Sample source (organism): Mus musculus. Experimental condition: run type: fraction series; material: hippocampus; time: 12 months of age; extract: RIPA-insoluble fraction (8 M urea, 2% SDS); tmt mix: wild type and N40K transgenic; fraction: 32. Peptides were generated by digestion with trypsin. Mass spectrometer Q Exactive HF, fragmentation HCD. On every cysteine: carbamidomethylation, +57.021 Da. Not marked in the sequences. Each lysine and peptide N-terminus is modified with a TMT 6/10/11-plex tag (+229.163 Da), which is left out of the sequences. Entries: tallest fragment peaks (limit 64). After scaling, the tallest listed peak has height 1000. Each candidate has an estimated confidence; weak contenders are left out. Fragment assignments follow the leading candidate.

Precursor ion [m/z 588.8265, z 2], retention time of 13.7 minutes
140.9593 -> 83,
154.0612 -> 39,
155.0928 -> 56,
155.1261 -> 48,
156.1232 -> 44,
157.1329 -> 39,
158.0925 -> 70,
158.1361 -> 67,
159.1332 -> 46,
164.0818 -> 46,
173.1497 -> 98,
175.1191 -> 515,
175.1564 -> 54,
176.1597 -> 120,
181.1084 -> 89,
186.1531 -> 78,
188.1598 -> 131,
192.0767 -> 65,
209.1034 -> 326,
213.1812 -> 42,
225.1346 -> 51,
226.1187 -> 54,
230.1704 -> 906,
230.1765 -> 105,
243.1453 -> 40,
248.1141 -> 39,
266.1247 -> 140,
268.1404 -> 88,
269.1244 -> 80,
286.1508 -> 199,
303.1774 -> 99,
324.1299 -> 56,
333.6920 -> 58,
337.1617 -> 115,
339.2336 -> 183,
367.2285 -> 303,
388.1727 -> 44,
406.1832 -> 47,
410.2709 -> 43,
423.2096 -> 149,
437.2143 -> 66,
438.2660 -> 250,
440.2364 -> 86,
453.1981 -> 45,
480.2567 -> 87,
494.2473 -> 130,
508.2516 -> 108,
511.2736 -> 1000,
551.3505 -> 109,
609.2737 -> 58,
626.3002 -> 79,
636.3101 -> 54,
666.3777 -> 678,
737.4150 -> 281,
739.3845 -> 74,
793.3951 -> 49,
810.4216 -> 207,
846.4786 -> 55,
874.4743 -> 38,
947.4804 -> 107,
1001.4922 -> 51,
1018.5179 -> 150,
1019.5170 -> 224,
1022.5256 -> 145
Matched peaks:
175.1191	y1
303.1774	y2
440.2364	y3
511.2736	y4
626.3002	y5
739.3845	y6
810.4216	y7
367.2285	b1
438.2660	b2
551.3505	b3
666.3777	b4
333.6920	b4++
737.4150	b5
874.4743	b6
158.0925	y1-NH3
286.1508	y2-NH3
423.2096	y3-NH3
494.2473	y4-NH3
609.2737	y5-NH3
793.3951	y7-NH3
339.2336	a1
410.2709	a2
846.4786	a6
181.1084	int(AH-CO)
209.1034	int(AH)
266.1247	int(HQ)
324.1299	int(DAH)
337.1617	int(AHQ)
437.2143	int(LDAH)
230.1704	intact tag
ID: HALDAHQR
Estimated probability: 0.99
PTMs: only the fixed ones
Explained intensity: 71%
Backbone bonds with an ion: 7 of 7
Protein: V-type proton ATPase subunit F (Atp6v1f, Q9D1K2)
Location: 76-83
Species: Mus musculus
Order not fixed by the main ion series: none